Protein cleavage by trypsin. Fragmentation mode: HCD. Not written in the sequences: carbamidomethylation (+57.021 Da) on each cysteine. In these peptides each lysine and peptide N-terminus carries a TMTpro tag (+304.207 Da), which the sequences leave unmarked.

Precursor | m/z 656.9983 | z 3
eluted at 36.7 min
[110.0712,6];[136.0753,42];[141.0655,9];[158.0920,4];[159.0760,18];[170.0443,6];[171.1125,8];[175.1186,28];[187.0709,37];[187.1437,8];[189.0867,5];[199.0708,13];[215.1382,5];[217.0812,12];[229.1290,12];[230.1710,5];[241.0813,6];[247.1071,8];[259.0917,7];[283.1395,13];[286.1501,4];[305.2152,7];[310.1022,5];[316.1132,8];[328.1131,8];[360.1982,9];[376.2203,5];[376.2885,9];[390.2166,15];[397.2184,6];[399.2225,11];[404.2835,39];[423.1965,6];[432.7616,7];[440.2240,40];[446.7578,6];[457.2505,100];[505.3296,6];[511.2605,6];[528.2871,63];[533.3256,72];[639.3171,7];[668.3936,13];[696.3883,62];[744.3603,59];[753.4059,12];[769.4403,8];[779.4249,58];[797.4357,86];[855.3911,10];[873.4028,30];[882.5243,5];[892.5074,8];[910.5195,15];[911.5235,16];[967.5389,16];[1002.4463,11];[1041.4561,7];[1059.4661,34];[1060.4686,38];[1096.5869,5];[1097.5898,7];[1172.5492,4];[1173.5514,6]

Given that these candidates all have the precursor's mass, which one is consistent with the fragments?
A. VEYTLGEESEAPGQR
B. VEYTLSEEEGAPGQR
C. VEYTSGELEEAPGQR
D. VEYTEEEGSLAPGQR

A, sequence VEYTLGEESEAPGQR.

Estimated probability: 0.99
Interpreted peaks: y_1 = 175.12; y_3 = 360.20; y_4 = 457.25; y_4²⁺ = 229.13; y_5 = 528.29; y_7 = 744.36; y_8 = 873.40; y_9 = 1002.45; y_10 = 1059.47; y_11 = 1172.55; b_1 = 404.28; b_2 = 533.33; b_3 = 696.39; b_4 = 797.44; b_5 = 910.52; b_6 = 967.54; b_7 = 1096.59; y_1-NH3 = 158.09; y_2-NH3 = 286.15; y_4-NH3 = 440.22; y_5-NH3 = 511.26; y_6-H2O = 639.32; y_8-H2O = 855.39; y_10-H2O = 1041.46; b_4-H2O = 779.42; b_5-H2O = 892.51; a_1 = 376.29; a_2 = 505.33; a_3 = 668.39; a_4 = 769.44; a_5 = 882.52; internal-GE-CO = 159.08; internal-LG = 171.11; internal-GE = 187.07; internal-TL-CO = 187.14; internal-ES-CO = 189.09; internal-ES-H2O = 199.07; internal-TL = 215.14; internal-ES = 217.08; internal-EE-H2O = 241.08; internal-EE = 259.09; internal-PGQ = 283.14; internal-GEE = 316.11; Imm-Y = 136.08; whole tag = 305.22; b_5 13C = 911.52; y_10 13C = 1060.47; y_11 13C = 1173.55